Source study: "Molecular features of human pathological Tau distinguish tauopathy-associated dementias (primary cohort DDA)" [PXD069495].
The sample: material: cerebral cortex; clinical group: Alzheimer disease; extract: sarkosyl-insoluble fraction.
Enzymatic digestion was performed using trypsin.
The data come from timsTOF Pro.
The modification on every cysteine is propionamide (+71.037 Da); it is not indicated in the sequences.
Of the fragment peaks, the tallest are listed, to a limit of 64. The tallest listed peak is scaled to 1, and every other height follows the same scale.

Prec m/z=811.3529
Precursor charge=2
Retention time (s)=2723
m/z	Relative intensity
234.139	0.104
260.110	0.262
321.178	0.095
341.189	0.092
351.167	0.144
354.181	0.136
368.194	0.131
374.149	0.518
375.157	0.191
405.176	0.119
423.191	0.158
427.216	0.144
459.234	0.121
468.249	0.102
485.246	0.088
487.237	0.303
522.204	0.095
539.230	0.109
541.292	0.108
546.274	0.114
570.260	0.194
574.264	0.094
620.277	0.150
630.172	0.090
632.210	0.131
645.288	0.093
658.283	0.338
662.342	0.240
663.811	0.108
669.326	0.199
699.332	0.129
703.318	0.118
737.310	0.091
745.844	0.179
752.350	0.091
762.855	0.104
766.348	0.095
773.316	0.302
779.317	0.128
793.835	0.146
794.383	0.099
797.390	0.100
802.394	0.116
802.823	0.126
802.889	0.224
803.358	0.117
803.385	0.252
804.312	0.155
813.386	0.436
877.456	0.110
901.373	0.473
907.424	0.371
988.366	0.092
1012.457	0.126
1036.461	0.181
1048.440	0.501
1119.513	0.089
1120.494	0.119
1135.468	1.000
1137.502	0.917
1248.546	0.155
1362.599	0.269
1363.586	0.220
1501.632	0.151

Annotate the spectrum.
- y3 +SSK, 321.178
- y5 +CY, 658.283
- y6 +D, 773.316
- y7 +Q, 901.373
- y8 +F, 1048.440
- y9 +S, 1135.468
- y10 +L, 1248.546
- y11 +N, 1362.599
- y12++ +Q, 745.844
- b2 +MQ, 260.110
- b3 +N, 374.149
- b4 +L, 487.237
- b5 +S, 574.264
- y12-NH3++, 737.310
- b6-H2O, 703.318
- a5, 546.274

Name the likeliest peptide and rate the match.
MQNLSFQDCYSSK
Estimated probability: 99%

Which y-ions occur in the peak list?
y3, y5, y6, y7, y8, y9, y10, y11 and y12.